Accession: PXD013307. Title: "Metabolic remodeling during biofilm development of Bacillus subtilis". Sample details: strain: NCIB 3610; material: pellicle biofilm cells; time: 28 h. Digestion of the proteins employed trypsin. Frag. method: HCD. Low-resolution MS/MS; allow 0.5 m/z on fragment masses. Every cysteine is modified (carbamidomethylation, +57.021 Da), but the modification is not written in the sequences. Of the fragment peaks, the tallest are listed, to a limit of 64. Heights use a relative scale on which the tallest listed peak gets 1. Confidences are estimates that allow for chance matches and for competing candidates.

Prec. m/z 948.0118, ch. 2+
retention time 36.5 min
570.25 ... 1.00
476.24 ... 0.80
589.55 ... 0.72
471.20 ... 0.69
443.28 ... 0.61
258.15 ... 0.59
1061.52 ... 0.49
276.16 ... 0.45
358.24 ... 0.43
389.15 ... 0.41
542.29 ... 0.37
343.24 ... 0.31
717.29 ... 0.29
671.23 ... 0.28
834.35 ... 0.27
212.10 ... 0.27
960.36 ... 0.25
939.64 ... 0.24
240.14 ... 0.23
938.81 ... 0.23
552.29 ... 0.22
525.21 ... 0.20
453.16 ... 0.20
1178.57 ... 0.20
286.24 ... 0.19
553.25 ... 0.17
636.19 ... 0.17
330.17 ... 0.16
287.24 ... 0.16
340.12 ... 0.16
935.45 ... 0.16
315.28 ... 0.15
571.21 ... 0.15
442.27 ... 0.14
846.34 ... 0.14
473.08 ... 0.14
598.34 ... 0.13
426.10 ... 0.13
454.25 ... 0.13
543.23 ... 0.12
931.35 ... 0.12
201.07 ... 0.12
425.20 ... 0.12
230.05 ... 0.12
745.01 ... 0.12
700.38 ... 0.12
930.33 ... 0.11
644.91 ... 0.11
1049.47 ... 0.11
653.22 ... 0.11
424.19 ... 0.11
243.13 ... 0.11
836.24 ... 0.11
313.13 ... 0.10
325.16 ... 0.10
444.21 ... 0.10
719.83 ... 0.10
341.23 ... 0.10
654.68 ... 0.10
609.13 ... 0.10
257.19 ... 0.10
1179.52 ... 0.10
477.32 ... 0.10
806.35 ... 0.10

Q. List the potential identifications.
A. KGTALVTYTNEQLSLEK
Probability: 0.99

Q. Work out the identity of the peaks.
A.
| m/z | ion |
|---|---|
| 570.25 | b6 |
| 476.24 | y4 |
| 471.20 | b5 |
| 1061.52 | y9 |
| 276.16 | y2 |
| 358.24 | b4 |
| 389.15 | y3 |
| 542.29 | a6 |
| 717.29 | y6 |
| 671.23 | b7 |
| 834.35 | b8 |
| 960.36 | y8 |
| 938.81 | precursor-H2O 2+ |
| 552.29 | b6-H2O |
| 453.16 | b5-H2O |
| 1178.57 | b11 |
| 330.17 | a4 |
| 340.12 | b4-H2O |
| 935.45 | b9 |
| 571.21 | b6 iso1 |
| 846.34 | y7 |
| 1049.47 | b10 |
| 1179.52 | b11 iso1 |
| 477.32 | y4 iso1 |
| 806.35 | a8 |